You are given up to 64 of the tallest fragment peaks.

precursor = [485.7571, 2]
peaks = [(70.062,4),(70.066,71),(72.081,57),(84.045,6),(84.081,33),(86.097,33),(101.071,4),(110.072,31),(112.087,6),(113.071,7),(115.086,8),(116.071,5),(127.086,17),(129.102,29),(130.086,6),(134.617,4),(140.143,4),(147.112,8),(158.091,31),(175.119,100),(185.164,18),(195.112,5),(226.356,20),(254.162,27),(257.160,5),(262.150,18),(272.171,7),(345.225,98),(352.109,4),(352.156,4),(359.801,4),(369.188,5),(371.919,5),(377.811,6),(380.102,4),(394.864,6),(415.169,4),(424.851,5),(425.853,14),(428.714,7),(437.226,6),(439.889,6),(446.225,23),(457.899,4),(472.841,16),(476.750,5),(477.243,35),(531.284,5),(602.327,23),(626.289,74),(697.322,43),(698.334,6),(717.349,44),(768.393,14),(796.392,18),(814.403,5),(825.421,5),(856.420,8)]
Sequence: PRDAADAVR
Match probability: 99%
Monoisotopic mass: 969.4992 Da
Backbone bonds with an ion: 7 of 8
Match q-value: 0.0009
Protein: Serine/arginine-rich splicing factor 3 (SRSF3, P84103)
Organism: Homo sapiens
Observed mass: 969.500 Da
Order taken from the database: A5-D6
Peak identities: 70.07 is imm(P), 72.08 is imm(V), 112.09 is imm(R-NH3), 158.09 is y1-NH3, 175.12 is y1, 254.16 is b2, 257.16 is y2-NH3, 345.23 is y3, 352.16 is b3-NH3, 369.19 is b3, 428.71 is y8-NH3++, 437.23 is y8++, 476.75 is parent-H2O++, 477.24 is parent-NH3++, 531.28 is y5, 602.33 is y6, 626.29 is b6, 697.32 is b7, 717.35 is y7, 768.39 is a8, 796.39 is b8, 856.42 is y8-NH3

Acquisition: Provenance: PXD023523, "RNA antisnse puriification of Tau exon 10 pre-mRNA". Sample species: Homo sapiens. Recorded for this sample: strain: SH-SY5Y; material: cells; genotype: stably expressing Tau minigene; treatment: Tau minigene pre-mRNA probe pull-down; extract: RNA antisense purification after UV crosslinking. Cleaved with trypsin. Spectra were recorded on Q Exactive HF using HCD fragmentation.